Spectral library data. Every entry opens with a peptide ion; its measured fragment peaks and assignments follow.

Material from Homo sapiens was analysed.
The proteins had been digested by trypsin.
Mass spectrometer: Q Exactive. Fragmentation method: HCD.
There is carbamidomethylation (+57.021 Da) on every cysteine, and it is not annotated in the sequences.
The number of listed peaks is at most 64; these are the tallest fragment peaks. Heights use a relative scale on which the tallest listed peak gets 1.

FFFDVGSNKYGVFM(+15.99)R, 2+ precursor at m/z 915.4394
	peak(102.055, 0.04)
	peak(110.071, 0.05)
	peak(120.081, 0.81) (imm(F))
	peak(129.102, 0.16)
	peak(136.076, 0.04) (imm(Y))
	peak(147.113, 0.05)
	peak(175.119, 0.17) (y1)
	peak(187.108, 0.04)
	peak(216.098, 0.11)
	peak(226.119, 0.04)
	peak(260.196, 0.04)
	peak(263.102, 0.12) (int FD)
	peak(267.149, 1.00) (a2)
	peak(295.144, 0.78) (b2)
	peak(349.190, 0.04)
	peak(362.170, 0.10) (int FDV)
	peak(405.224, 0.12) (y3-64)
	peak(410.171, 0.23) (int FFD)
	peak(442.212, 0.08) (b3)
	peak(469.221, 0.11) (y3)
	peak(481.244, 0.06)
	peak(509.239, 0.09) (int FFDV)
	peak(555.788, 0.06) (y10-64^2)
	peak(557.239, 0.38) (b4)
	peak(561.314, 0.21) (y5-64)
	peak(587.785, 0.08) (y10^2)
	peak(605.321, 0.15) (y11-64^2)
	peak(625.312, 0.19) (y5)
	peak(628.313, 0.09) (y11-18^2)
	peak(637.321, 0.15) (y11^2)
	peak(662.835, 0.09) (y12-64^2)
	peak(694.833, 0.06) (y12^2)
	peak(695.333, 0.07) (y12^2 isotope)
	peak(724.377, 0.28) (y6-64)
	peak(727.863, 0.04)
	peak(736.369, 0.23) (y13-64^2)
	peak(768.367, 0.15) (y13^2)
	peak(768.869, 0.16) (y13^2 isotope)
	peak(788.375, 0.23) (y6)
	peak(809.903, 0.09) (y14-64^2)
	peak(841.900, 0.05) (y14^2)
	peak(842.403, 0.07) (y14^2 isotope)
	peak(852.474, 0.11) (y7-64)
	peak(874.430, 0.05)
	peak(874.928, 0.08)
	peak(883.437, 0.44) (prec-64^2)
	peak(883.938, 0.53) (prec-64^2 isotope)
	peak(906.923, 0.05) (prec-17^2)
	peak(966.515, 0.13) (y8-64)
	peak(1030.512, 0.08) (y8)
	peak(1053.547, 0.17) (y9-64)
	peak(1093.545, 0.09)
	peak(1110.567, 0.86) (y10-64)
	peak(1117.545, 0.09) (y9)
	peak(1157.540, 0.05) (y10-17)
	peak(1174.565, 0.43) (y10)
	peak(1205.562, 0.04) (b10)
	peak(1209.636, 0.24) (y11-64)
	peak(1273.635, 0.11) (y11)
	peak(1289.645, 0.06)
	peak(1324.663, 0.25) (y12-64)
	peak(1388.673, 0.14) (y12)
	peak(1471.732, 0.19) (y13-64)
	peak(1535.731, 0.08) (y13)
P(correct): 99%